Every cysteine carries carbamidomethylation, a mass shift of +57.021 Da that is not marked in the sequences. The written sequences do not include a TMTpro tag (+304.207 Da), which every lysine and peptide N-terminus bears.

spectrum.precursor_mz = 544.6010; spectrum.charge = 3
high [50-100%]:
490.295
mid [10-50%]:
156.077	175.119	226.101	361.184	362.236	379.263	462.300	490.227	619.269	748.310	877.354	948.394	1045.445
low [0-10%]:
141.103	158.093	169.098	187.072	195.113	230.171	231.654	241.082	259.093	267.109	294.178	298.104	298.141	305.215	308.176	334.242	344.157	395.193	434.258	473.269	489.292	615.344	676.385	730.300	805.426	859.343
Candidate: GQPPAEEEEGER, 0.99
Mods: only the fixed ones; Molecular formula: C61[13C]7H107N17[15N]2O27; Mass error: +3.2 ppm; Share of listed intensity explained: 79%; Cleavages seen: 10 of 11; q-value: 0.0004; Precursor neutral mass: 1630.781 Da; Residues the ladder does not order: G10-E11
Matched peaks: 141.103 -> internal-PA-CO, 158.093 -> y1-NH3, 169.098 -> internal-PA, 175.119 -> y1, 187.072 -> internal-EG, 195.113 -> internal-PP, 241.082 -> internal-EE-H2O, 259.093 -> internal-EE, 298.141 -> internal-PAE, 305.215 -> whole tag, 334.242 -> a1, 344.157 -> y3-NH3, 361.184 -> y3, 362.236 -> b1, 395.193 -> internal-PPAE, 462.300 -> a2, 473.269 -> b2-NH3, 490.227 -> y4, 490.295 -> b2, 619.269 -> y5, 730.300 -> y6-H2O, 748.310 -> y6, 859.343 -> y7-H2O, 877.354 -> y7, 948.394 -> y8, 1045.445 -> y9

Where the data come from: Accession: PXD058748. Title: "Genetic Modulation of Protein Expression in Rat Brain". The sample originates from Rattus norvegicus. Recorded for this sample: material: whole brain. Enzymatic digestion was performed using trypsin. The mass spectrometer used was Orbitrap Fusion, with HCD as the fragmentation method.